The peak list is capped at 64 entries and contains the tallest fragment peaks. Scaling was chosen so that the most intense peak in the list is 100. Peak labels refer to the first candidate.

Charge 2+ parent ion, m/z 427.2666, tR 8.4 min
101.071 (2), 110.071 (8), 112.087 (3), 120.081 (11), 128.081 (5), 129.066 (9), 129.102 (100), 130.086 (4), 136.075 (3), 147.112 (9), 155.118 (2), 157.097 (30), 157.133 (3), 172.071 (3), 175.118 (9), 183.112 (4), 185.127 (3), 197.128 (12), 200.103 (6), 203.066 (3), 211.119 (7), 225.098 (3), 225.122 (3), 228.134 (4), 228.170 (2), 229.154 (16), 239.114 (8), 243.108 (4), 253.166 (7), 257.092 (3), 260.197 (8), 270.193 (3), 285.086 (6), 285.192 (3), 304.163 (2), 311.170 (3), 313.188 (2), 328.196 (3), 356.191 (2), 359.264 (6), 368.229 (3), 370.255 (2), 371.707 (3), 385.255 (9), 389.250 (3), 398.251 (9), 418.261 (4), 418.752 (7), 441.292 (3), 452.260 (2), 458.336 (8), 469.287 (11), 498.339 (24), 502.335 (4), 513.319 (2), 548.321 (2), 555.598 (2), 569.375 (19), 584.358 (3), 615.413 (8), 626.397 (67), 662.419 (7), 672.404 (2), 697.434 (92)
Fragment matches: y1 +R = 175.118 | y3 +LP = 385.255 | y4 +L = 498.339 | y5 +A = 569.375 | y5++ = 285.192 | y6 +G = 626.397 | b2 +NL = 228.134 | b4 +GA = 356.191 | y3-NH3 = 368.229 | a4 = 328.196 | prec-H2O++ = 418.261 | prec-NH3++ = 418.752 | Imm-R-NH3 = 112.087
Assignment: NLGALLPR
Certainty: 0.95
Modified residues: none; Formula: C38H68N12O10; Calculated mass: 852.5181 Da; Matched intensity: 25%; Bonds covered: 5 of 7; Residues whose order the peaks leave open: N1-L2, L6-P7

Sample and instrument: Digest: trypsin. Acquisition was done on Orbitrap Fusion Lumos.